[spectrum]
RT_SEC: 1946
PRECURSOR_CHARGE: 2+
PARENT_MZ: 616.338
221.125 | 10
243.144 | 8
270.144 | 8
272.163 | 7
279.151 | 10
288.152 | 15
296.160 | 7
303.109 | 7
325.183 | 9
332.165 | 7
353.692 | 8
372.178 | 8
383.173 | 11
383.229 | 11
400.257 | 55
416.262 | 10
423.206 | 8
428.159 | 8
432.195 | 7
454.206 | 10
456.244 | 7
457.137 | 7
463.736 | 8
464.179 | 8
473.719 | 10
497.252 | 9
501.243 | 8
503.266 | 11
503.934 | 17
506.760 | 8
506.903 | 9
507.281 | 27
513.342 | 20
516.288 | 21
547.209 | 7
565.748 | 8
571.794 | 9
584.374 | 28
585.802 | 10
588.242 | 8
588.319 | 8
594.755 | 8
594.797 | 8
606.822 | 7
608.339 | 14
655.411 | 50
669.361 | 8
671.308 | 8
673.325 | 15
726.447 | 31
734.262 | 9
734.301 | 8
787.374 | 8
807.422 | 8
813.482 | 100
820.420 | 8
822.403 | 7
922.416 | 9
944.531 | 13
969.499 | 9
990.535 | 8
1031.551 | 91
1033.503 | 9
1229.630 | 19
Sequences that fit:
- SISMSAAAIGPVK (secure, 99%)
Modifications: none
Monoisotopic mass: 1230.6642 Da
Cleavages seen: 8 of 12
Protein: phosphoenolpyruvate--protein phosphotransferase (ptsP, Q57B21)
Residues: 701-713
Protein's organism: Brucella abortus
Neutral mass: 1230.661 Da
Residues the ladder does not order: S1-I2, G10-K13
Ions assigned: 813.482 [y9] | 1031.551 [y11] | 400.257 [y4] | 655.411 [y7] | 726.447 [y8] | 584.374 [y6] | 507.281 [y11-H2O++] | 516.288 [y11++] | 513.342 [y5] | 288.152 [b3] | 944.531 [y10] | 383.229 [y4-NH3] | 270.144 [b3-H2O] | 332.165 [internal-ISM]

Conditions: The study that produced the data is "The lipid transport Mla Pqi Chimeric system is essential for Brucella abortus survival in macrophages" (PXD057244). The sample under study is from Brucella abortus. Experimental condition: material: cell lysate; extract: Strep-tag affinity pull-down of MpcA (MagStrep XT beads). Enzyme used for proteolysis: trypsin. Instrument = timsTOF Pro.